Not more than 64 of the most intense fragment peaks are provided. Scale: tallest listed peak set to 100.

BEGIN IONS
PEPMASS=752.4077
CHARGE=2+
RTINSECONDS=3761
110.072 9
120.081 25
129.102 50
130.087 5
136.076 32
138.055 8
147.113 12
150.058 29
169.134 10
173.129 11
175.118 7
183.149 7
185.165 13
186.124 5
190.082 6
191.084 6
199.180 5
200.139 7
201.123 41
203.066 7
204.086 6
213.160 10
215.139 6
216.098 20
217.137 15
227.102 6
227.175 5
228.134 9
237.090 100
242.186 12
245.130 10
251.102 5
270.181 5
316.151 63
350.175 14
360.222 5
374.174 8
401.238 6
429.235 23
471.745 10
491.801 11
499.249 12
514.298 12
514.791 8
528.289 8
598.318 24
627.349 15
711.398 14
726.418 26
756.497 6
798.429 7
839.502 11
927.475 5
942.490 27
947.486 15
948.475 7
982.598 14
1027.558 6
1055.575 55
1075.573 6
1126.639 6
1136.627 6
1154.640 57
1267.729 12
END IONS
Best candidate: SDLLKPGSSGLVISM
Reliability: 0.99
PTMs: none; Chemical formula: C65H114N16O22S; Monoisotopic mass: 1502.8014 Da; Share of listed intensity explained: 58%; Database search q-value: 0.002; Protein match: Firefly luciferase (PSYICH_LOCUS4076, A0A9P0CQJ3); Location: 357-371; Precursor neutral mass: 1502.801 Da; Peptide ends: one end was not made by the enzyme
Ion assignments:
150.06	y1
173.13	int(IS-CO)
185.17	int(LV-CO)
199.18	int(LL-CO)
201.12	int(IS)
203.07	b2
213.16	int(LV)
227.18	int(LL)
237.09	y2
242.19	int(LK)
270.18	int(GLV)
316.15	b3
350.18	y3
401.24	a4
429.24	b4
471.75	b10(2+)
499.25	int(PGSSGL)
528.29	b11(2+)
711.40	b7
798.43	b8
942.49	b10
947.49	y10
1055.58	b11
1075.57	y11
1126.64	a12
1136.63	b12-H2O
1154.64	b12
1267.73	b13

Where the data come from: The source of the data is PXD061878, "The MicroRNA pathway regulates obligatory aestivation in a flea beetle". Biological source: Psylliodes chrysocephalus. Conditions of this sample: material: whole body, adult females (pool of 4). Proteins were cut into peptides with trypsin. The peptide ions were fragmented by HCD; the mass spectrometer was Q Exactive.